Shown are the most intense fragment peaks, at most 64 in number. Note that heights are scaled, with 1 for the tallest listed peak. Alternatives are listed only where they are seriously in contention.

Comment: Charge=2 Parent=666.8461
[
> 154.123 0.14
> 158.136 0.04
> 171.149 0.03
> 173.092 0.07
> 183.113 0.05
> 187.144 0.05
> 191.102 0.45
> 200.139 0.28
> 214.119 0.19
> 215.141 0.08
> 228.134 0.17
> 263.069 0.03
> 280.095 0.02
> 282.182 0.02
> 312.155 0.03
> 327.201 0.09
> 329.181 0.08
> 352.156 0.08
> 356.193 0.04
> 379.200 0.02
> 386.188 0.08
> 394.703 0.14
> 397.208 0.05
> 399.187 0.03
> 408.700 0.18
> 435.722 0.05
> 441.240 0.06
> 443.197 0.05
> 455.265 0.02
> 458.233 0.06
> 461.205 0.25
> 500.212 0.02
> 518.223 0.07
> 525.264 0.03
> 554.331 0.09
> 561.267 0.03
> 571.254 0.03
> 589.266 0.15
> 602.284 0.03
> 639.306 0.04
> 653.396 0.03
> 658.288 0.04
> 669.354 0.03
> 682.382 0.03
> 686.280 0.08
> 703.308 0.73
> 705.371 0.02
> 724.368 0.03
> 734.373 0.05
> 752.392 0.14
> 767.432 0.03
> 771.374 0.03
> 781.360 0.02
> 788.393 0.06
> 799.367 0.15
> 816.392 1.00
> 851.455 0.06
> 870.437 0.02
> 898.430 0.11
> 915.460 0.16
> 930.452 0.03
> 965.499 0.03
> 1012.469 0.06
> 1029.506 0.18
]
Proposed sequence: M(+15.99)DK(+70.04)GANIVNITA
Estimated confidence: 0.90
Chemical formula: C56H97N15O20S; Error: +1.6 ppm; Share of listed intensity explained: 79%; Bonds covered: 9 of 11; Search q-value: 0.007; Protein match: Malonyl-CoA:ACP transacylase (MAT) domain-containing protein (CHLRE_14g621650v5, A0A2K3CY26); Position in protein: 338-349; Protein's organism: Chlamydomonas reinhardtii; Residues the ladder does not order: M1-D2, T11-A12
Ions assigned: y2-H2O = 173.092; y2 = 191.102; int NI-CO = 200.139; int VN = 214.119; int NI = 228.134; b2 = 263.069; int K(+70.04)GA = 327.201; int NIT = 329.181; b6²⁺ = 352.156; int GANI = 356.193; b3-CH4SO = 397.208; b7²⁺ = 408.700; b3-H2O = 443.197; b8²⁺ = 458.233; b3 = 461.205; b4-H2O = 500.212; b4 = 518.223; b5-CH4SO = 525.264; a5 = 561.267; b5-H2O = 571.254; b5 = 589.266; b6-CH4SO = 639.306; b6-NH3 = 686.280; b6 = 703.308; b7-CH4SO = 752.392; a7 = 788.393; b7-NH3 = 799.367; b7 = 816.392; b8-NH3 = 898.430; b8 = 915.460; b9-CH4SO = 965.499; b9-NH3 = 1012.469; b9 = 1029.506

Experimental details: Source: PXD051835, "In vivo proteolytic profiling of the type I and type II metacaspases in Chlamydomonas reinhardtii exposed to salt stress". Biological source: Chlamydomonas reinhardtii. Digestion was done with trypsin. Which instrument? Q Exactive HF.